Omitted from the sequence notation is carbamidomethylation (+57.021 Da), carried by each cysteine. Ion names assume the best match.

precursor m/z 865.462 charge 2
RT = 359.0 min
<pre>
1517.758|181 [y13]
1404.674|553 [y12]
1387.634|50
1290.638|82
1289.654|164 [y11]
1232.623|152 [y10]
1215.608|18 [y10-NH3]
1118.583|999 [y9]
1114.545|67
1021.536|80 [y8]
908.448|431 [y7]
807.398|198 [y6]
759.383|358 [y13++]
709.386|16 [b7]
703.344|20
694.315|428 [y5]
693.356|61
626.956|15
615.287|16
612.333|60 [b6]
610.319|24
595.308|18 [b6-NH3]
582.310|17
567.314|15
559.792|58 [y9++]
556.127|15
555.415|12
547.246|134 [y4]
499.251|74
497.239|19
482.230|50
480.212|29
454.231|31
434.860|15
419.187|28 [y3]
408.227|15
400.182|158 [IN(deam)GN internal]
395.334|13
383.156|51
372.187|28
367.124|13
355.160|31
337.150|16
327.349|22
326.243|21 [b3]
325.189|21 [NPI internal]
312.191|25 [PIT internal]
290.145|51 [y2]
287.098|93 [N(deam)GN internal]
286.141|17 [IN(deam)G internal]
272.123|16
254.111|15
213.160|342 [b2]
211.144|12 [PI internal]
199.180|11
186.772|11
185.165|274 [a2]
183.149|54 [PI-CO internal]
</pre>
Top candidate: LVIN(deam)GNPITIFQERD
ID confidence: confident
Modified residues: deamidation on N4; Chemical formula: C77H124N20O25; Share of listed intensity explained: 85%; Source protein: Glyceraldehyde-3-phosphate dehydrogenase (GAPDH, P04406); Position in protein: 67-81; Observed mass: 1728.909 Da; Order not fixed by the main ion series: L1-V2, R14-D15

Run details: Sample source (organism): Homo sapiens. Recorded for this sample: material: cell lysate tryptic digest; method: 1D RP UHPLC-MS/MS, 600 min gradient. Fragment ions were generated by HCD.